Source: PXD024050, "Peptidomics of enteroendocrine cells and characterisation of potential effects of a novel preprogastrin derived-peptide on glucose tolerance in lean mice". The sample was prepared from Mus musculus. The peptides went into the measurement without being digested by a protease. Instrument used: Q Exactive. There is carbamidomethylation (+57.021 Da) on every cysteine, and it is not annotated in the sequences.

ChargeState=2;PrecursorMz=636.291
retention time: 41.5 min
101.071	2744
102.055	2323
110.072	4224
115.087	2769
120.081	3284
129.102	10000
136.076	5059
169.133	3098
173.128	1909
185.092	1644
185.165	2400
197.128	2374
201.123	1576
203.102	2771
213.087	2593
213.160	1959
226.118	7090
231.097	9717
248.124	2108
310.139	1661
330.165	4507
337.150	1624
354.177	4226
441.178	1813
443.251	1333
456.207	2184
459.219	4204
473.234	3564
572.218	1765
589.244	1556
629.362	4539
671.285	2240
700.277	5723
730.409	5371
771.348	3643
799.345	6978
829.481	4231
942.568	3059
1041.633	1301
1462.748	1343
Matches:
1. VPPDMMQPQQT, probability 90%
Modifications: none
Calculated mass: 1270.5686 Da
Protein: Protein YIPF5 (Yipf5, Q9EQQ2)
Position in protein: 51-61
Precursor neutral mass: 1270.567 Da
Stretches of unproven order: V1-P2, P3-M6, P8-Q9, Q10-T11
Fragment annotation:
- imm(Q), 101.071
- y1-H2O, 102.055
- a2, 169.133
- b2, 197.128
- y2-NH3, 231.097
- y2, 248.124
- internal PPD, 310.139
- internal QPQ, 354.177
- internal PPDM, 441.178
- y4-NH3, 456.207
- y4, 473.234
- internal PPDMM, 572.218
- b6, 671.285
- internal PPDMMQ, 700.277
- a7, 771.348
- b7, 799.345